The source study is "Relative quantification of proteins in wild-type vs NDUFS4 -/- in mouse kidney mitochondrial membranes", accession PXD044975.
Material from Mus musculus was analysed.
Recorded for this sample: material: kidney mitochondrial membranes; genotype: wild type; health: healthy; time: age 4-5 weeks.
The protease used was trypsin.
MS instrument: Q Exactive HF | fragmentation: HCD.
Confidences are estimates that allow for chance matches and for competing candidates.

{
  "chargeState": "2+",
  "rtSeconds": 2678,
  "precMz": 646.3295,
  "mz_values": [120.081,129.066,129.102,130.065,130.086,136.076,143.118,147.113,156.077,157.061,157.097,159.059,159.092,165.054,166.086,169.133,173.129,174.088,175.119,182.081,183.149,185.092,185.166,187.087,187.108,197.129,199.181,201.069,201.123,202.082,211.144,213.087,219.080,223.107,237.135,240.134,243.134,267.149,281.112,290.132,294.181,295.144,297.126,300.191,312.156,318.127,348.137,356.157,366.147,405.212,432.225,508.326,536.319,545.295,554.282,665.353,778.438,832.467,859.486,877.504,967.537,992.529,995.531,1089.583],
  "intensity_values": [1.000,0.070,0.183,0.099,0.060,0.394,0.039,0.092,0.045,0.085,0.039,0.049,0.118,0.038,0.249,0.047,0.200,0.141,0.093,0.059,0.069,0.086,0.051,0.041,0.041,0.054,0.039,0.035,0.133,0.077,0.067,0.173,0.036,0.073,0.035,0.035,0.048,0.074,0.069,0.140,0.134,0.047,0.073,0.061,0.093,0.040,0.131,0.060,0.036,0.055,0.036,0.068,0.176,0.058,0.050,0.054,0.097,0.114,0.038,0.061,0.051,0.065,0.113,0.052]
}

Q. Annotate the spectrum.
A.
166.09	y1
297.13	y2
201.12	b2
300.19	b3
536.32	b5
832.47	b9
995.53	b10
173.13	a2
508.33	a5
967.54	a10
129.07	internal AG
237.14	internal VH
240.13	internal PAA
120.08	imm F
136.08	imm Y

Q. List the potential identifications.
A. SIVVHPAAGYMF - secure, 99%